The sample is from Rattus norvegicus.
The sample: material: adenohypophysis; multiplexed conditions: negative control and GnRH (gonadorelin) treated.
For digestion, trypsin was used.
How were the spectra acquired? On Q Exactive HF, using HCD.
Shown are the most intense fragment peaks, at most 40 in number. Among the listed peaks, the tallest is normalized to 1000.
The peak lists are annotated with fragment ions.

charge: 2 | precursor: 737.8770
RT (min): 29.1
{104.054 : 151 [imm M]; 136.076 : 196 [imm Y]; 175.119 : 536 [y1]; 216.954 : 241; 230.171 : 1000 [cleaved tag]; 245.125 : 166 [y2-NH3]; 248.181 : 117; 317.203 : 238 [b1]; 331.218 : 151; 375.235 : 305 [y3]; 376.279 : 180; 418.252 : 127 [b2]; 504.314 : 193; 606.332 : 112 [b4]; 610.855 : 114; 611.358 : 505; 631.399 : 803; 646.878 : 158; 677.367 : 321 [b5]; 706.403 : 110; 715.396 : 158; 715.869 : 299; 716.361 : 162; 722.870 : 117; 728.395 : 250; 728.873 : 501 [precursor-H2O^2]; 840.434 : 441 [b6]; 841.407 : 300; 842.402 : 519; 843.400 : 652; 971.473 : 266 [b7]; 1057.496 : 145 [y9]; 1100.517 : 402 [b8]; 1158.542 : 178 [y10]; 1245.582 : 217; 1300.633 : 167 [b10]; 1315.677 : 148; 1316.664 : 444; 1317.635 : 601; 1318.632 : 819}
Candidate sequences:
1. [TMT6plex]-STSTAYMELSR - 0.99
PTMs: a TMT 6/10/11-plex tag on the N-terminus
Formula: C59[13C]4H104N15[15N]O22S
Calculated mass: 1473.7336 Da
Precursor mass error: +3.9 ppm
Explained intensity: 42%
Cleavages seen: 8 of 10
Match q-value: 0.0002
Organism: Rattus norvegicus
Measured neutral mass: 1473.739 Da
Residues the ladder does not order: S3-T4, L9-S10